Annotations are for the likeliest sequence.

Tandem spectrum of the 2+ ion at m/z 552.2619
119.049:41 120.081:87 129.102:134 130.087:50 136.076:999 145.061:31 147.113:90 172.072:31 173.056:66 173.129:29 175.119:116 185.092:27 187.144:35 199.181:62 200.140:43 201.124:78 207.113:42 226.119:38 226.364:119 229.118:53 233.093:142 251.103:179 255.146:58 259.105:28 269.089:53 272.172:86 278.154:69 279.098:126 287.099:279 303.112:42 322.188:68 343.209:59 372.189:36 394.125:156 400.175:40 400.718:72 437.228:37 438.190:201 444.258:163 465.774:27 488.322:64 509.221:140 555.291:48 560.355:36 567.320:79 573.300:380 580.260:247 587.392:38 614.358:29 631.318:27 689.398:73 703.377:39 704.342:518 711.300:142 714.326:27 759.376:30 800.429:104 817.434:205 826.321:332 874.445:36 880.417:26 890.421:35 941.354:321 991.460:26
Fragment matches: a_2 (145.06); b_2 (173.06); y_1 (175.12); y_2-17 (255.15); a_3 (259.11); b_3-18 (269.09); y_2 (272.17); b_3 (287.10); y_3 (343.21); y_4 (444.26); y_5-18 (555.29); y_5 (573.30); y_6 (704.34); y_7 (817.43)
Sequence: DGNLMETAPR
Conf.: 99%
Modifications: none; Calculated mass: 1102.5077 Da; Precursor mass error: +1.4 ppm; Matched intensity: 29%; From protein: Protein cordon-bleu (COBL, O75128); Protein positions: 621-630; Organism: Homo sapiens; Order taken from the database: D1-G2
Probably co-isolated: YDDMAAC[+57.0215]MK (2+, m/z 552.71): y_1 (147.11); y_2 (278.15); b_2 (279.10); b_3 (394.13); y_4 (509.22); y_5 (580.26); y_6 (711.30); y_8 (941.35)

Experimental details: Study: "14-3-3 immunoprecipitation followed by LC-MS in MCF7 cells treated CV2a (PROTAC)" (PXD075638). The biological source of the sample is Homo sapiens. Sample conditions: strain: MCF7; material: cells; extract: pan-14-3-3 immunoprecipitation. The sample was digested using trypsin. Mass spectrometer Orbitrap Exploris 480, fragmentation HCD.